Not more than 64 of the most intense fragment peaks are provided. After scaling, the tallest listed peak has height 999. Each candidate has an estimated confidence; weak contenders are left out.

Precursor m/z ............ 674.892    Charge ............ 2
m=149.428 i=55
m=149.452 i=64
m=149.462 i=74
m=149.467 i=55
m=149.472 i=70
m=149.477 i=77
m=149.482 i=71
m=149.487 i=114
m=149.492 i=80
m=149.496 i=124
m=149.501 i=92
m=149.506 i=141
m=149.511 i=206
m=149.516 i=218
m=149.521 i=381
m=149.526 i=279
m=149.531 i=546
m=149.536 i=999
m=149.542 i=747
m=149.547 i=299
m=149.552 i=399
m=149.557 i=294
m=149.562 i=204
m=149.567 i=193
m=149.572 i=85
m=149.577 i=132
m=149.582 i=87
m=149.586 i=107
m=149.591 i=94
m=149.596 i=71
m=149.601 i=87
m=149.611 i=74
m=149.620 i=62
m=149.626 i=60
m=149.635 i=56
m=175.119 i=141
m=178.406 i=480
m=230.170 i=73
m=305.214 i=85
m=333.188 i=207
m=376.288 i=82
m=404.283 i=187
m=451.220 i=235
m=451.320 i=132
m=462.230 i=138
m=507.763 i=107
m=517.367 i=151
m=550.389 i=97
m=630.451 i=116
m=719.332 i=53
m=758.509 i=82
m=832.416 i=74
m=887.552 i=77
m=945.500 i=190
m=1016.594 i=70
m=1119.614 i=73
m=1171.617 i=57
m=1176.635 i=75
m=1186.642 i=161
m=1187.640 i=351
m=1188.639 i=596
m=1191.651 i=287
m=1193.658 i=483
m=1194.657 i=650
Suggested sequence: [TMTpro]-VLLQEEGTR, fairly confident
Mods: a TMTpro tag on the N-terminus
Molecular formula: C52[13C]7H102N14[15N]2O19
Explained intensity: 14%
Bonds covered: 7 of 8
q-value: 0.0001
From protein: Desmoplakin (DSP, P15924)
Residues: 1176-1184
Protein's organism: Homo sapiens
Residues the ladder does not order: G7-T8
Fragment annotation: 333.188 y3 | 945.500 y8 | 404.283 b1 | 517.367 b2 | 175.119 y1 | 462.230 y4 | 630.451 b3 | 305.214 whole tag | 376.288 a1 | 758.509 b4 | 887.552 b5 | 832.416 y7 | 1016.594 b6 | 719.332 y6

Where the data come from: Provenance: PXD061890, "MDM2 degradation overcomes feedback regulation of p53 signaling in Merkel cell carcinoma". Organism(s): Homo sapiens. Digest: trypsin. MS2 spectra: HCD, acquired on Orbitrap Fusion Lumos.